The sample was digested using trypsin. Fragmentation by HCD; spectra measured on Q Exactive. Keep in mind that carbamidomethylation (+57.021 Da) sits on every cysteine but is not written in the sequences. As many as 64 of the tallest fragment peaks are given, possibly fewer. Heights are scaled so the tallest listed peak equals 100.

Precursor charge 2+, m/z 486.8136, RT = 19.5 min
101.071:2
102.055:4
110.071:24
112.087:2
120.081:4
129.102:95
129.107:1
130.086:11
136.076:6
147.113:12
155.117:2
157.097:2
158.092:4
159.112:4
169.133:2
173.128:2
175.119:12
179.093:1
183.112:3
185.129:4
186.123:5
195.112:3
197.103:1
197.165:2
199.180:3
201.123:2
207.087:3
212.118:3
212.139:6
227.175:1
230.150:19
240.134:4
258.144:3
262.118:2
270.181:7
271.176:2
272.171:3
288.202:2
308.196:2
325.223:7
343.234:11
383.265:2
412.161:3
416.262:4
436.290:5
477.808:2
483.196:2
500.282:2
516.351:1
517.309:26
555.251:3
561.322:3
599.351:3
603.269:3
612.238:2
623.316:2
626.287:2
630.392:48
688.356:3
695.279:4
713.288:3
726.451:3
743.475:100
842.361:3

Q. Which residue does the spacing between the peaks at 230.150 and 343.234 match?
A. The spacing of 113.084 matches leucine or isoleucine (L/I), whose residue mass is 113.084.

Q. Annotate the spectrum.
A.
175.119: y_1 +R
288.202: y_2 +L
416.262: y_3 +Q
517.309: y_4 +T
630.392: y_5 +I
743.475: y_6 +L
436.290: y_7++ +K
230.150: b_2 +TK
343.234: b_3 +L
158.092: y_1-NH3
271.176: y_2-NH3
500.282: y_4-NH3
726.451: y_6-NH3
212.139: b_2-H2O
325.223: b_3-H2O
270.181: b_5-H2O++
477.808: p-H2O++
199.180: internal-LI-CO
227.175: internal-LI
101.071: immonium Q
112.087: immonium R-NH3

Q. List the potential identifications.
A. TKLITQLR 99%

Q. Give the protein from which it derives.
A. Golgin subfamily A member 4 (GOLGA4, Q13439), residues 342 to 349.

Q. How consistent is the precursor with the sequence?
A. The calculated value is m/z 486.8137, and the resulting error is -0.1 ppm.